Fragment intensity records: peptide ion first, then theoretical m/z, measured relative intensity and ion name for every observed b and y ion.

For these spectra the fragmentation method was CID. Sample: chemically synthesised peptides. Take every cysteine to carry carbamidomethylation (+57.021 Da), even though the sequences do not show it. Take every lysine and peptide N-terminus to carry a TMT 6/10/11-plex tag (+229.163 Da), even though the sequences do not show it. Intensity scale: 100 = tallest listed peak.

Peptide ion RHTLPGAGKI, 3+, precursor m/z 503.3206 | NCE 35
<peaks>
pk 245.184 2 <y2 2+>
pk 262.169 2 <b2 2+>
pk 312.693 5 <b3 2+>
pk 337.724 5 <y5 2+>
pk 369.235 24 <b4 2+>
pk 386.271 61 <b1>
pk 417.761 7 <b5 2+>
pk 442.792 4 <y7 2+>
pk 446.272 18 <b6 2+>
pk 481.790 100 <b7 2+>
pk 489.360 25 <y2>
pk 493.316 3 <y8 2+>
pk 510.301 1 <b8 2+>
pk 546.381 20 <y3>
pk 561.845 3 <y9 2+>
pk 617.418 17 <y4>
pk 624.378 3 <b3>
pk 674.440 26 <y5>
pk 688.930 2 <b9 2+>
pk 737.462 25 <b4>
pk 771.493 42 <y6>
pk 884.577 2 <y7>
pk 985.624 1 <y8>
</peaks>

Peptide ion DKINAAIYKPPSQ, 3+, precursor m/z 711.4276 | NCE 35
<peaks>
pk 234.108 1 <y2>
pk 331.161 5 <y3>
pk 345.197 4 <b1>
pk 351.731 2 <b2 2+>
pk 408.273 3 <b3 2+>
pk 428.214 54 <y4>
pk 465.295 18 <b4 2+>
pk 500.813 17 <b5 2+>
pk 536.332 46 <b6 2+>
pk 592.874 53 <b7 2+>
pk 659.372 2 <y10 2+>
pk 674.405 16 <b8 2+>
pk 785.472 15 <y5>
pk 815.539 1 <b3>
pk 853.034 100 <b9 2+>
pk 894.543 8 <y12 2+>
pk 929.582 1 <b4>
pk 948.535 24 <y6>
pk 950.087 1 <b11 2+>
pk 993.603 2 <b12 2+>
pk 1000.619 2 <b5>
pk 1061.619 9 <y7>
pk 1071.656 4 <b6>
pk 1132.656 4 <y8>
pk 1184.740 3 <b7>
pk 1203.693 2 <y9>
pk 1317.736 1 <y10>
pk 1347.804 2 <b8>
</peaks>

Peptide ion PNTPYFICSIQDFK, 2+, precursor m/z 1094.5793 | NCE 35
<peaks>
pk 376.276 19 <y1>
pk 441.266 11 <b2>
pk 523.344 88 <y2>
pk 542.314 23 <b3>
pk 620.334 3 <y8 2+>
pk 638.371 14 <y3>
pk 639.366 5 <b4>
pk 766.430 20 <y4>
pk 802.430 20 <b5>
pk 823.926 3 <y11 2+>
pk 874.450 5 <y12 2+>
pk 879.514 6 <y5>
pk 931.471 3 <y13 2+>
pk 949.498 30 <b6>
pk 966.546 12 <y6>
pk 1062.582 100 <b7>
pk 1126.576 25 <y7>
pk 1222.613 8 <b8>
pk 1239.661 20 <y8>
pk 1309.645 8 <b9>
pk 1386.729 20 <y9>
pk 1422.729 11 <b10>
pk 1549.792 3 <y10>
pk 1550.787 16 <b11>
pk 1646.845 47 <y11>
pk 1665.814 70 <b12>
pk 1747.893 5 <y12>
pk 1812.883 11 <b13>
</peaks>

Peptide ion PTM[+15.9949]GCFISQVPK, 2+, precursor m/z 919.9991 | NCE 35
<peaks>
pk 376.276 10 <y1>
pk 428.271 4 <b2>
pk 473.328 100 <y2>
pk 572.397 11 <y3>
pk 575.306 2 <b3>
pk 632.328 1 <b4>
pk 700.456 5 <y4>
pk 787.488 17 <y5>
pk 792.358 3 <b5>
pk 900.572 5 <y6>
pk 939.427 7 <b6>
pk 1047.640 4 <y7>
pk 1052.511 12 <b7>
pk 1139.543 4 <b8>
pk 1207.671 2 <y8>
pk 1264.692 6 <y9>
pk 1267.601 15 <b9>
pk 1366.670 50 <b10>
pk 1411.728 1 <y10>
</peaks>

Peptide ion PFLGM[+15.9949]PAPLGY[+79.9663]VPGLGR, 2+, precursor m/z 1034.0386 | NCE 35
<peaks>
pk 345.224 3 <y3>
pk 402.246 2 <y4>
pk 474.291 26 <b2>
pk 499.299 69 <y5>
pk 587.375 37 <b3>
pk 598.367 12 <y6>
pk 644.397 40 <b4>
pk 791.432 60 <b5>
pk 841.397 5 <y7>
pk 888.485 4 <b6>
pk 898.418 25 <y8>
pk 959.522 45 <b7>
pk 1011.502 6 <y9>
pk 1108.555 61 <y10>
pk 1169.659 13 <b9>
pk 1179.592 12 <y11>
pk 1226.681 4 <b10>
pk 1276.645 100 <y12>
pk 1423.680 5 <y13>
pk 1469.710 9 <b11>
pk 1480.702 24 <y14>
pk 1568.779 43 <b12>
pk 1593.786 5 <y15>
pk 1722.853 3 <b14>
pk 1740.854 2 <y16>
pk 1835.937 7 <b15>
pk 1892.958 5 <b16>
</peaks>

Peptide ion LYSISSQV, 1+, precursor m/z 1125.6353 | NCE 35
<peaks>
pk 343.254 8 <b1>
pk 506.318 32 <b2>
pk 593.350 51 <b3>
pk 706.434 60 <b4>
pk 783.388 4 <y7>
pk 793.466 65 <b5>
pk 880.498 38 <b6>
pk 1008.556 100 <b7>
</peaks>

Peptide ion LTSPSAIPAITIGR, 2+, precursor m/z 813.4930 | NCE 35
<peaks>
pk 343.254 25 <b1>
pk 345.224 1 <y3>
pk 444.302 27 <b2>
pk 446.272 7 <y4>
pk 531.334 36 <b3>
pk 559.356 2 <y5>
pk 715.419 5 <b5>
pk 727.446 52 <y7>
pk 786.456 35 <b6>
pk 840.530 10 <y8>
pk 899.540 68 <b7>
pk 911.567 7 <y9>
pk 998.599 7 <y10>
pk 1067.630 7 <b9>
pk 1095.652 100 <y11>
pk 1180.714 6 <b10>
pk 1182.684 41 <y12>
pk 1281.762 1 <b11>
pk 1283.732 63 <y13>
pk 1394.846 3 <b12>
pk 1451.867 5 <b13>
</peaks>

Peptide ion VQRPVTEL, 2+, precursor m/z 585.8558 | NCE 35
<peaks>
pk 261.145 1 <y2>
pk 329.239 13 <b1>
pk 357.711 1 <y6 2+>
pk 362.192 4 <y3>
pk 405.263 8 <b5 2+>
pk 455.787 20 <b6 2+>
pk 457.297 15 <b2>
pk 461.261 2 <y4>
pk 520.309 100 <b7 2+>
pk 558.313 22 <y5>
pk 613.398 20 <b3>
pk 714.414 8 <y6>
pk 809.519 6 <b5>
pk 842.473 28 <y7>
pk 910.567 3 <b6>
pk 1039.610 3 <b7>
</peaks>